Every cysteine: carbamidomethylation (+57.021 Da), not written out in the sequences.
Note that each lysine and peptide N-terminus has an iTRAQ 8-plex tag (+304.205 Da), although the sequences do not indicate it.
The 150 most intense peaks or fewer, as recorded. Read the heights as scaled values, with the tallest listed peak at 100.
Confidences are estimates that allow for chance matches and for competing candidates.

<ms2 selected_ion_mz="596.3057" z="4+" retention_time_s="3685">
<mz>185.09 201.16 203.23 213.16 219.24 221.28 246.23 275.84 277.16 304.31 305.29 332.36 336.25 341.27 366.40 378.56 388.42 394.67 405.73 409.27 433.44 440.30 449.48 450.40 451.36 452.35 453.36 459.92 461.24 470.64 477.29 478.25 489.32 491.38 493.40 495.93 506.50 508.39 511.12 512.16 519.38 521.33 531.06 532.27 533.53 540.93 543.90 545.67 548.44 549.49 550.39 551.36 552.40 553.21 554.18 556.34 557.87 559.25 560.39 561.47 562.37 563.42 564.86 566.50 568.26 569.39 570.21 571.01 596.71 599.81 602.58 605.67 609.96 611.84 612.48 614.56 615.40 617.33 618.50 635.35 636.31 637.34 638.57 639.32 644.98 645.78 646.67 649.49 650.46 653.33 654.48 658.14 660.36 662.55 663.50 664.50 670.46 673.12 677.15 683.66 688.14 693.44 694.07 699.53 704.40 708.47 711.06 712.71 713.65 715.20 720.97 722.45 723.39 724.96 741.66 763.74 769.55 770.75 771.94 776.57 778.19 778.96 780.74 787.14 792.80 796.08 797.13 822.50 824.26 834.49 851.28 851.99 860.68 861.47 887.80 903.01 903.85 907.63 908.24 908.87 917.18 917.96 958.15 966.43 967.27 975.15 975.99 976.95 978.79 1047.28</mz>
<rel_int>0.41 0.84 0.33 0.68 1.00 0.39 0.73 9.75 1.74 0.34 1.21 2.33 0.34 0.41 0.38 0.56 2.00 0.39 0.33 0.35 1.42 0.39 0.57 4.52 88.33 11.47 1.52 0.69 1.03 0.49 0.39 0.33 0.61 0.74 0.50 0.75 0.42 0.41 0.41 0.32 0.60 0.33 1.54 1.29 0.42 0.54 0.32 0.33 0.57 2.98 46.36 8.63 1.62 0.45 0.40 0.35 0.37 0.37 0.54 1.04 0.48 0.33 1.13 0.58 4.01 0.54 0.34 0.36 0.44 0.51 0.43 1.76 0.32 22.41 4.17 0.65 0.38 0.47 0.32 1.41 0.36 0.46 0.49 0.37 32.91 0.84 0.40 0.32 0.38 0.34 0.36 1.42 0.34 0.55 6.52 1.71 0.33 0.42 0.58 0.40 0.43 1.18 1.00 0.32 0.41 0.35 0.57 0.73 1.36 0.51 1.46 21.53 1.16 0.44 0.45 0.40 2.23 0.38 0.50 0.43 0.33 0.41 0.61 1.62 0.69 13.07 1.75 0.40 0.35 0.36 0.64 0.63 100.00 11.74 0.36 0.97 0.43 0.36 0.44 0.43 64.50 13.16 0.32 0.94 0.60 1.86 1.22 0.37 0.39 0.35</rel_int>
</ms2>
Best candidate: EGYDFHSSSEFEIVK
Confidence: very strong
Also possible: none
Modifications: only the fixed ones
Calculated monoisotopic mass: 2381.2001 Da
Share of listed intensity explained: 68%
Backbone bonds with an ion: 6 of 14
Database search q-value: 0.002
Protein match: Alpha-centractin (Actr1a, P85515)
Observed mass: 2381.194 Da
Order taken from the database: E1-D4, F5-E10
Interpreted peaks: b12^2+ 860.68; y1 451.36; b13^2+ 917.18; y2 550.39; b10^2+ 722.45; b11^2+ 796.08; y1 isotope 452.35; y2^2+ 275.84; y2 isotope 551.36; y3 663.50; y3^2+ 332.36; b4 769.55; y3 isotope 664.50

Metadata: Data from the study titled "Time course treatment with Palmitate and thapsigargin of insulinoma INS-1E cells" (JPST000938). Species of origin: Rattus rattus. The sample: material: INS-1E insulinoma cells; strain: INS-1E. Proteins were subjected to digestion with trypsin. Note that the data were acquired on LTQ Orbitrap Velos with CID fragmentation. Low-resolution MS/MS; allow 0.5 m/z on fragment masses.